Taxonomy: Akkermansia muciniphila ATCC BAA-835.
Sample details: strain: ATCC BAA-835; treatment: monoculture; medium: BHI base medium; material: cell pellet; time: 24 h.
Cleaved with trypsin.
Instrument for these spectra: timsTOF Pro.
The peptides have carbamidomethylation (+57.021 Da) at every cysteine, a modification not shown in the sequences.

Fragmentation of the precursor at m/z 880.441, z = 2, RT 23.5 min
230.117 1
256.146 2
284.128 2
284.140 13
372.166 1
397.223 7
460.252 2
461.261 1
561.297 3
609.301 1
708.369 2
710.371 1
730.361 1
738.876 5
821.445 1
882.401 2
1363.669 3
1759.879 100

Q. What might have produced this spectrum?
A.
1. PWIPDQMAIFTPSTR - 99%

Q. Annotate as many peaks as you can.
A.
256.146 a2+
284.140 b2+
397.223 b3+
460.252 y4+
561.297 y5+
609.301 b5+
708.369 y6+
730.361 y13-NH3++
738.876 y13++
821.445 y7+
1363.669 y12+
1759.879 p+

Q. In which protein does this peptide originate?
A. Sugar transferase (Amuc_2080, B2UPB8), residues 132 to 146.

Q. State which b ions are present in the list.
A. b2, b3 and b5.

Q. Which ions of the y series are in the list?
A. y4, y5, y6, y7, y12 and y13.